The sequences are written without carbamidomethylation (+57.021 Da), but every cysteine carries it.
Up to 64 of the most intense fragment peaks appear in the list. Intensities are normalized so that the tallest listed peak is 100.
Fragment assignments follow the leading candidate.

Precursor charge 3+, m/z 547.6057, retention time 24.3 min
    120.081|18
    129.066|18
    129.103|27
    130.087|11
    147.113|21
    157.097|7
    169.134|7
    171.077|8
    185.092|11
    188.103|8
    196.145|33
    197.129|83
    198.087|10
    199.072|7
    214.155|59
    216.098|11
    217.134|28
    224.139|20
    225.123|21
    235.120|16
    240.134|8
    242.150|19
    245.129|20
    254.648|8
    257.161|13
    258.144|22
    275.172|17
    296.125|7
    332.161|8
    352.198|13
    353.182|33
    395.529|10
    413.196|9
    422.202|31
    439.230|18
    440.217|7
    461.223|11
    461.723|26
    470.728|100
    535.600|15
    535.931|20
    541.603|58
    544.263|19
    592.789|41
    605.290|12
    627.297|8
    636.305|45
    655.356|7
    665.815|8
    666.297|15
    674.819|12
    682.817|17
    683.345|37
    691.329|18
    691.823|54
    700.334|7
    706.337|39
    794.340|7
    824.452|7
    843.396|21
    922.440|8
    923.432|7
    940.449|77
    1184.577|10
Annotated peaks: 120.081 [immonium F], 129.103 [y1-H2O], 130.087 [y1-NH3], 147.113 [y1], 157.097 [int(SP-CO)], 185.092 [int(SP)], 188.103 [int(QS-CO)], 198.087 [int(QS-H2O)], 214.155 [a2], 216.098 [int(QS)], 217.134 [int(PF-CO)], 224.139 [b2-H2O], 225.123 [b2-NH3], 235.120 [int(PH)], 242.150 [b2], 245.129 [int(PF)], 257.161 [y2-H2O], 258.144 [y2-NH3], 275.172 [y2], 332.161 [int(SPF)], 352.198 [b3-H2O], 353.182 [b3-NH3], 413.196 [y7-H2O 2+], 422.202 [y7 2+], 439.230 [b4-H2O], 440.217 [b4-NH3], 461.723 [y8-H2O 2+], 470.728 [y8 2+], 541.603 [prec-H2O 3+], 544.263 [y9 2+], 592.789 [y10 2+], 605.290 [y5], 627.297 [y11-H2O 2+], 636.305 [y11 2+], 674.819 [b12-H2O 2+], 691.329 [y12-H2O 2+], 691.823 [y12-NH3 2+], 700.334 [y12 2+], 706.337 [y6], 843.396 [y7], 922.440 [y8-H2O], 940.449 [y8], 1184.577 [y10]
Likeliest peptide: QIQSPFPHTNSEQK (99%)
Modified residues: none; Elemental formula: C71H109N21O24; Calculated monoisotopic mass: 1639.7954 Da; Precursor mass error: -0.1 ppm; Explained intensity: 75%; Bond coverage: 10 of 13; Residues the ladder does not order: Q1-I2, N10-E12

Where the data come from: The sample: run type: standard. Spectra were acquired by HCD fragmentation. Origin: chemical peptide synthesis.